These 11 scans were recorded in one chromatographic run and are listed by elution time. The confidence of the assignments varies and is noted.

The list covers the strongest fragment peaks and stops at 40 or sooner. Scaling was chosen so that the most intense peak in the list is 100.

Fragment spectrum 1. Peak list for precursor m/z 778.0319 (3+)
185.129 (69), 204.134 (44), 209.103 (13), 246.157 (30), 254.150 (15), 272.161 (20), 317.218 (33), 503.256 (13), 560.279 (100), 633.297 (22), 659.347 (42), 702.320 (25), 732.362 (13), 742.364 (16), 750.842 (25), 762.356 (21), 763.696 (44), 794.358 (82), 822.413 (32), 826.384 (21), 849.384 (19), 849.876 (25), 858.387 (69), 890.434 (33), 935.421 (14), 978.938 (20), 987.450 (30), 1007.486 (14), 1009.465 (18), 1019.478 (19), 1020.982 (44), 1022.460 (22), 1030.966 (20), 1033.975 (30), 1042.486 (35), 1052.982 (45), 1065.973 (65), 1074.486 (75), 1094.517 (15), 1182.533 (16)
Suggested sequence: ALSSSK(+43.01)QSSSSRDDNM(+15.99)FQIGK, probability 40%
Assignments: y2 (204.134) | y3 (317.218) | y13++ (750.842) | y14++ (794.358) | y15++ (858.387) | y17++ (987.450) | y18++ (1030.966) | y19++ (1074.486) | b2 (185.129) | b3 (272.161) | y9-CH4SO (1019.478) | y14-CH4SO++ (762.356) | y15-CH4SO++ (826.384) | y15-H2O++ (849.384) | y15-NH3++ (849.876) | y17-NH3++ (978.938) | y18-NH3++ (1022.460) | y19-CH4SO++ (1042.486) | y19-NH3++ (1065.973) | b3-H2O (254.150)

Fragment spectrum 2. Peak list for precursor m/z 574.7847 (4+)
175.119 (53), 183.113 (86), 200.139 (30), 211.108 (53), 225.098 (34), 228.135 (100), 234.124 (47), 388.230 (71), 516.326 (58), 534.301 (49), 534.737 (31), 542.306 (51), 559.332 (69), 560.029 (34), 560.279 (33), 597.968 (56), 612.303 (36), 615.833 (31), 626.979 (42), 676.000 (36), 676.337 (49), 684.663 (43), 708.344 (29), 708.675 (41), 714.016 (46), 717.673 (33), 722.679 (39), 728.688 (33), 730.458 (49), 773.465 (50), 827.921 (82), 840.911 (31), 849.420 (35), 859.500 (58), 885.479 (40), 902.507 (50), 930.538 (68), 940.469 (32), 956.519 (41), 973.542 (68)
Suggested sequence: unassigned

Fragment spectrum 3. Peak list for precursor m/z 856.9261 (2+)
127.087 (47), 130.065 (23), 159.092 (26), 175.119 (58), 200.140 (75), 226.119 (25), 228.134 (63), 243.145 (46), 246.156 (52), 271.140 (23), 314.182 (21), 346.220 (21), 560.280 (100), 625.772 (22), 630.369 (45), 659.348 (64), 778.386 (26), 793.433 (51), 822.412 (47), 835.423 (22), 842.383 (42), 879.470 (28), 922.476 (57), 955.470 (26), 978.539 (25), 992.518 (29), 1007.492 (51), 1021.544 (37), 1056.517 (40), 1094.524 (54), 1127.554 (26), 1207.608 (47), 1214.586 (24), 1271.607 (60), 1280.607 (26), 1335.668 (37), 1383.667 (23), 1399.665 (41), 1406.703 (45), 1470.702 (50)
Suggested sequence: (+43.01)-AKAGAGSATLSM(+15.99)AYAGAR, probability 50% / AK(+43.01)AGAGSATLSM(+15.99)AYAGAR, probability 35%
Same sequence; the site is what is uncertain.
Source protein: Malate dehydrogenase, mitochondrial (MDH2, P40926)
Assignments, assuming the first: y1 (175.119) | y2 (246.156) | y8 (842.383) | y9 (955.470) | y10 (1056.517) | y11 (1127.554) | y12 (1214.586) | y13 (1271.607) | y15 (1399.665) | y16 (1470.702) | b2 (243.145) | b3 (314.182) | y8-CH4SO (778.386) | y10-CH4SO (992.518) | y13-CH4SO (1207.608) | y15-CH4SO (1335.668) | y16-CH4SO (1406.703) | b2-NH3 (226.119)

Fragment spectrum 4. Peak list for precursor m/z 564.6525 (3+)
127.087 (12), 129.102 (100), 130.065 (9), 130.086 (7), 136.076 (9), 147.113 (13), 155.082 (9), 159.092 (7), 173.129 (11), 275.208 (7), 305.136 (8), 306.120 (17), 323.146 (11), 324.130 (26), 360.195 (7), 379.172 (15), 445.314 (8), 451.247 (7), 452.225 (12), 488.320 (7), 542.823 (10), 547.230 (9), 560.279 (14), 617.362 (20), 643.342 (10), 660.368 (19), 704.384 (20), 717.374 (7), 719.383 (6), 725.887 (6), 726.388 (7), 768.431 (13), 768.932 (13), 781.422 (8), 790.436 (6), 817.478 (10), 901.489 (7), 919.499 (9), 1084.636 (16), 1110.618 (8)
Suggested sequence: none found

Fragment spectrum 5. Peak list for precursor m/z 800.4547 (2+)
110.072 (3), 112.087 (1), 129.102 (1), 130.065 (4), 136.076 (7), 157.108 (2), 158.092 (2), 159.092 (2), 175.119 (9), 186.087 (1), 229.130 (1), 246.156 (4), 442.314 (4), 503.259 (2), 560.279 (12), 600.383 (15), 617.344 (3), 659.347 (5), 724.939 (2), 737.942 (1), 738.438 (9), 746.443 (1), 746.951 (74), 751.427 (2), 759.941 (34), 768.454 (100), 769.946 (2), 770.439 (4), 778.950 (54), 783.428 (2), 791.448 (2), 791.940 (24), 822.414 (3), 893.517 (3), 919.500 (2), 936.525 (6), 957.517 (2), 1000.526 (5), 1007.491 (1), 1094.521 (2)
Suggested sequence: RVTIM(+15.99)PK(+43.01)DIQLAR, probability 40%
Assignments: y1 (175.119) | y2 (246.156) | y5 (600.383) | b5 (617.344) | b8 (1000.526) | y1-H2O (157.108) | y1-NH3 (158.092) | y2-NH3 (229.130) | b8-CH4SO (936.525) | precursor-CH4SO++ (768.454) | precursor-H2O++ (791.448) | precursor-NH3++ (791.940) | R-NH3 immonium (112.087)

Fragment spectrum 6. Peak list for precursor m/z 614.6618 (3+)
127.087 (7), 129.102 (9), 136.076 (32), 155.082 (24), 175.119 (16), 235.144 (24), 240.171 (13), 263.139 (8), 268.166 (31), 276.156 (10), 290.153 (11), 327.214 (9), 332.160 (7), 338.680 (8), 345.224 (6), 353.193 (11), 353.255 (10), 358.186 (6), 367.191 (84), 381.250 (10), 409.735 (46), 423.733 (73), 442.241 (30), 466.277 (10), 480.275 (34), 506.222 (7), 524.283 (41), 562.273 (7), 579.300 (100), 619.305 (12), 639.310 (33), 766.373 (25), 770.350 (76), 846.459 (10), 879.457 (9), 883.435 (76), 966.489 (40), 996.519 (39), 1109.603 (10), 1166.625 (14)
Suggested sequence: AVRN(+0.98)HPGLLLMDTTFR, probability 95%
Mods: deamidation on N4 | Molecular formula: C81H132N24O23S | Theoretical neutral mass: 1840.9618 Da | Error: +1.0 ppm | Cleavages seen: 11 of 15 | Source protein: Pyruvate carboxylase, mitochondrial (PC, P11498)
Assignments: y1 (175.119) | y4 (524.283) | y5 (639.310) | y6 (770.350) | y7 (883.435) | y8 (996.519) | y9 (1109.603) | y10 (1166.625) | b3 (327.214) | b4 (442.241) | b5 (579.300) | b5++ (290.153) | b6++ (338.680) | b7++ (367.191) | b8 (846.459) | b8++ (423.733) | b9++ (480.275) | b5-NH3 (562.273) | b7-H2O++ (358.186) | internal PG-CO (127.087) | internal PG (155.082) | internal PGL (268.166) | internal PGLL (381.250)

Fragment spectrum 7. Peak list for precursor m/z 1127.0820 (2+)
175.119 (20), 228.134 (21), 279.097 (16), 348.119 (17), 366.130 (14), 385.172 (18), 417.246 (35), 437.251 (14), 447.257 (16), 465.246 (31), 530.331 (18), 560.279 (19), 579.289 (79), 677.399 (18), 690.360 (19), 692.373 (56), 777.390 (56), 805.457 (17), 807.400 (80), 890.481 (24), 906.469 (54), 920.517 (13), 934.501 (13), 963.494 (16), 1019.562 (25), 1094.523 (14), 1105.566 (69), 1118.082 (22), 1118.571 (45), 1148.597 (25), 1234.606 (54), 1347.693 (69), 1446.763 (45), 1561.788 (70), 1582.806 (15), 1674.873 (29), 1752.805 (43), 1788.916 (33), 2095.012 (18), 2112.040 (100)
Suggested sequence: no peptide assigned

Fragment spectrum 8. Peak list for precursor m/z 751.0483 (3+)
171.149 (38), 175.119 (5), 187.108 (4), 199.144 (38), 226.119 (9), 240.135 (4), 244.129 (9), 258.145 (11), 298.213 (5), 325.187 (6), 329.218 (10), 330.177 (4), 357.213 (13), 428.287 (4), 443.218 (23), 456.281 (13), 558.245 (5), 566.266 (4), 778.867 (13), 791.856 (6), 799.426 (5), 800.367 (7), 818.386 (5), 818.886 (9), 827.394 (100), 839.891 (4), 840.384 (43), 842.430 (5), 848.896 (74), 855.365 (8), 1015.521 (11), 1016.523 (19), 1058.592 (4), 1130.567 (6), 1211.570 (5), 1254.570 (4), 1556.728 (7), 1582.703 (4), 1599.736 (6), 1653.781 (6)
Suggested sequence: VVVSGLPPSGSWQDLK(+43.01)DHMR, probability 25%
Assignments: y1 (175.119) | y3 (443.218) | y4 (558.245) | y6 (842.430) | y13 (1599.736) | y13++ (800.367) | y14++ (848.896) | b2 (199.144) | b3 (298.213) | y9-NH3 (1254.570) | y13-NH3 (1582.703) | y13-NH3++ (791.856) | y14-H2O++ (839.891) | y14-NH3++ (840.384) | a2 (171.149) | internal VS (187.108) | internal VSG-H2O (226.119) | internal SGL-H2O (240.135) | internal VSG (244.129) | internal SGL (258.145) | internal VSGL (357.213)

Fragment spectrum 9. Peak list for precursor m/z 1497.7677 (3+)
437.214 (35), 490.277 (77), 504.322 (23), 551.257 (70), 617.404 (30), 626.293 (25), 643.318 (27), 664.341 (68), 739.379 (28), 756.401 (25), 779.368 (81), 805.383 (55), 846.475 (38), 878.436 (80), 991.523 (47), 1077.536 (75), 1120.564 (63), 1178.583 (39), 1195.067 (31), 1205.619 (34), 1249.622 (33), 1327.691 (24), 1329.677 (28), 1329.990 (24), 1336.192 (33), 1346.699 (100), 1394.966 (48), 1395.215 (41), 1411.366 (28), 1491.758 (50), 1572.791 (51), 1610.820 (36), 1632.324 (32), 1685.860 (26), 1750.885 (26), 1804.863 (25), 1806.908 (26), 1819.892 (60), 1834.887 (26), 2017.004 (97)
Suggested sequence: LGEHNIDVLEGNEQFINAAKIITHP(+15.99)NFNGNTLDNDIMLIK, probability 30%
Assignments: y4 (504.322) | y5 (617.404) | y7 (846.475) | y12 (1346.699) | y16 (1834.887) | y31++ (1750.885) | b4 (437.214) | b5 (551.257) | b6 (664.341) | b7 (779.368) | b8 (878.436) | b9 (991.523) | b10 (1120.564) | y12-NH3 (1329.677) | y21-NH3++ (1205.619) | precursor-H2O+++ (1491.758)

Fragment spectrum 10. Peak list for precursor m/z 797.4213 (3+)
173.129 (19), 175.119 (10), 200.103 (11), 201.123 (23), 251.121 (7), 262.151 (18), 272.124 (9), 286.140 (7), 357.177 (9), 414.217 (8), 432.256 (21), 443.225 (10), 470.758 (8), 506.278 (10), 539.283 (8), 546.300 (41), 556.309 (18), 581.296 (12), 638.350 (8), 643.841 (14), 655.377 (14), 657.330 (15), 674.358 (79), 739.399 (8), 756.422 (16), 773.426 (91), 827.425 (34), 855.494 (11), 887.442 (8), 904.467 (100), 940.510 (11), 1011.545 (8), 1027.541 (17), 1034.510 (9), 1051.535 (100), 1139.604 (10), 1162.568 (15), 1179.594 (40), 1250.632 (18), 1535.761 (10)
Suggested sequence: VTPSSK(+43.01)IVGDLAQFMVQNGLSR, probability 90%
Mods: carbamylation on K6 | Molecular formula: C103H172N30O33S | Theoretical neutral mass: 2389.2424 Da | Error: -0.1 ppm | Cleavages seen: 14 of 21 | Source protein: Pyruvate carboxylase, mitochondrial (PC, P11498)
Assignments: y1 (175.119) | y2 (262.151) | y4 (432.256) | y5 (546.300) | y6 (674.358) | y7 (773.426) | y8 (904.467) | y9 (1051.535) | y10 (1179.594) | y11 (1250.632) | y14 (1535.761) | b2 (201.123) | b7 (756.422) | b8 (855.494) | b10 (1027.541) | y6-NH3 (657.330) | y8-NH3 (887.442) | y9-NH3 (1034.510) | y10-NH3 (1162.568) | y10-H2O++ (581.296) | b7-NH3 (739.399) | a2 (173.129) | internal AQ (200.103) | internal PSS (272.124) | internal TPS (286.140) | internal GDLA (357.177) | internal PSSK(+43.01) (443.225) | internal PSSK(+43.01)I (556.309) | internal PSSK(+43.01)IV (655.377)

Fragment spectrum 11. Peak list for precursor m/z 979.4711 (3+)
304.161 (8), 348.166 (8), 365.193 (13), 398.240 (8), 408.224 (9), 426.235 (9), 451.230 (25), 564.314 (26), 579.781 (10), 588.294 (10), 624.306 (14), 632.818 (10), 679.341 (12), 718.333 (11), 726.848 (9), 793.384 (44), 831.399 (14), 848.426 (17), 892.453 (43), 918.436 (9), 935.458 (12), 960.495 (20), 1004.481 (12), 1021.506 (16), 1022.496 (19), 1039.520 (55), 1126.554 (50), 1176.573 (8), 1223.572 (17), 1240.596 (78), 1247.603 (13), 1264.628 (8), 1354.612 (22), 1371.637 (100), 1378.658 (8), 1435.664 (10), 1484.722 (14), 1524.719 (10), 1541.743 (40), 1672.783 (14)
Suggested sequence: QVHPDTGISSK(+43.01)AMGIMNSFVNDIFER, probability 90%
Mods: carbamylation on K11 | Molecular formula: C126H198N36O41S2 | Theoretical neutral mass: 2935.3957 Da | Error: -1.4 ppm | Cleavages seen: 17 of 25
Assignments: y2 (304.161) | y3 (451.230) | y4 (564.314) | y5 (679.341) | y6 (793.384) | y7 (892.453) | y8 (1039.520) | y9 (1126.554) | y10 (1240.596) | y11 (1371.637) | y12 (1484.722) | y13 (1541.743) | y14 (1672.783) | b3 (365.193) | b8 (848.426) | b9 (935.458) | b10 (1022.496) | b12 (1264.628) | b12++ (632.818) | b14++ (726.848) | y8-H2O (1021.506) | y10-NH3 (1223.572) | y11-NH3 (1354.612) | y13-NH3 (1524.719) | b3-NH3 (348.166) | b8-NH3 (831.399) | b9-NH3 (918.436) | b10-H2O (1004.481) | b11-NH3 (1176.573) | b11-H2O++ (588.294) | b12-NH3 (1247.603) | b12-NH3++ (624.306) | b14-NH3 (1435.664) | b14-NH3++ (718.333)

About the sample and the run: The sample comes from Homo sapiens. Conditions of this sample: strain: SH-SY5Y; material: cells; genotype: stably expressing Tau minigene; treatment: GAPDH mRNA probe pull-down (control); extract: RNA antisense purification after UV crosslinking. For digestion, trypsin was used. Instrument and fragmentation method: Q Exactive HF, HCD.